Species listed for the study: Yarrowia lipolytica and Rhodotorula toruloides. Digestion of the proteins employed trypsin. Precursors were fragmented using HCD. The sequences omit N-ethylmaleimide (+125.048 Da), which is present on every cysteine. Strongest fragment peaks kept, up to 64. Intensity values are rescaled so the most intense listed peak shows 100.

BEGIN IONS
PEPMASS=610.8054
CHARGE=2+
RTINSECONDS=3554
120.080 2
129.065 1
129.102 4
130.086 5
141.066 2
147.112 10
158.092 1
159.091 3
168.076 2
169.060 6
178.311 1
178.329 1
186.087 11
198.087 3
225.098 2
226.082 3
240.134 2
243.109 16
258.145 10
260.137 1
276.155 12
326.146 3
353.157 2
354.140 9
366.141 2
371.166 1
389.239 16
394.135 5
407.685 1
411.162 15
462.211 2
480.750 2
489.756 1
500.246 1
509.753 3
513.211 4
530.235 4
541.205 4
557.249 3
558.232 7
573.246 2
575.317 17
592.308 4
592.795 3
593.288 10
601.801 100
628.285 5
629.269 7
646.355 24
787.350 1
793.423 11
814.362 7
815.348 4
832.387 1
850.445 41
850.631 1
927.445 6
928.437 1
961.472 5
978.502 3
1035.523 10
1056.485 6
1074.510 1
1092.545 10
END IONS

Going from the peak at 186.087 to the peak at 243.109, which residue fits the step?
The interval measures 57.022 and matches glycine (G), residue mass 57.021.

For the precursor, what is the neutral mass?
The expression (m/z − 1.00728) × 2 evaluates to 1219.596 Da.

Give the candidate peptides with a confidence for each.
QGGQGFAWLEK
Reliability: near certain

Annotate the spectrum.
  601.801 prec-18^2+
  850.445 y(7)
  646.355 y(5)
  575.317 y(4)
  389.239 y(3)
  243.109 b(3)
  411.162 b(5)-17
  276.155 y(2)
  186.087 b(2)
  793.423 y(6)
  147.112 y(1)
  1092.545 y(10)
  258.145 y(2)-18
  1035.523 y(9)
  354.140 b(4)-17
  558.232 b(6)-17
  629.269 b(7)-17
  814.362 b(8)-18
  927.445 b(9)-18
  169.060 b(2)-17
  1056.485 b(10)-18
  961.472 y(8)-17
  130.086 y(1)-17
  628.285 b(7)-18
  129.102 y(1)-18
  815.348 b(8)-17
  509.753 y(9)-17^2+
  978.502 y(8)
  226.082 b(3)-17
  159.091 W immonium
  557.249 b(6)-18
  168.076 b(2)-18
  480.750 y(8)-18^2+
  353.157 b(4)-18
  120.080 F immonium
  225.098 b(3)-18
  462.211 int(GFAW)
  928.437 b(9)-17
  158.092 a(2)
  500.246 int(AWLE)
  489.756 y(8)^2+
  371.166 b(4)

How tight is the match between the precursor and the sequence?
The calculated m/z is 610.8066, so the error is -1.9 ppm.

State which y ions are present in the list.
y1, y2, y3, y4, y5, y6, y7, y8, y9 and y10.